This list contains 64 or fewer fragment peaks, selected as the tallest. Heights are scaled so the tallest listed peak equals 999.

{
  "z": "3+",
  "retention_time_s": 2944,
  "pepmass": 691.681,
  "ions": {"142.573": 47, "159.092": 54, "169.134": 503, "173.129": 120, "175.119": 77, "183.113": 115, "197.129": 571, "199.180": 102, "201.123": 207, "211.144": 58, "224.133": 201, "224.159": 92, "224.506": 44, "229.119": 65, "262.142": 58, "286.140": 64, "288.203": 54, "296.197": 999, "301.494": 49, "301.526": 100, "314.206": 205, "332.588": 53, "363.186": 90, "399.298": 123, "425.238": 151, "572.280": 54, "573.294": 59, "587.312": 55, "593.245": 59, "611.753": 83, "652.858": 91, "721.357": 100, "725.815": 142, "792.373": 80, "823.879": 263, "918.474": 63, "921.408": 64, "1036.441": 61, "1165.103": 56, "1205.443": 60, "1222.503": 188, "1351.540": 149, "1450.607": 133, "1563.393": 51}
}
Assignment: LSLIPVVEGEDEAKDDTDK (0.99)
PTMs: none | Molecular formula: C88H145N21O36 | Calculated monoisotopic mass: 2072.0161 Da | Share of listed intensity explained: 74% | Bond coverage: 12 of 18 | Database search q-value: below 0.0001 | Order not fixed by the main ion series: L1-S2, P5-V6, G9-E10, A13-K14, D18-K19
Identified fragments: b3-H2O (296.197), PV internal (197.129), PV-CO internal (169.134), y15 2+ (823.879), b2 (201.123), b3 (314.206), y11 (1222.503), PVVE internal (425.238), y12 (1351.540), y13 2+ (725.815), y13 (1450.607), a2 (173.129), b2-H2O (183.113), y3 (363.186), y11 2+ (611.753), y7 (792.373), VE internal (229.119), y8 (921.408), VEG internal (286.140), y9 (1036.441), y5 (593.245), y2 (262.142), IP internal (211.144)

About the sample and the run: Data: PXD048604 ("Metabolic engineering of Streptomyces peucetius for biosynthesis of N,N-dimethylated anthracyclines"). This one is from Streptomyces peucetius subsp. caesius. Enzymatic digestion was performed using trypsin. These are HCD spectra acquired on Q Exactive HF.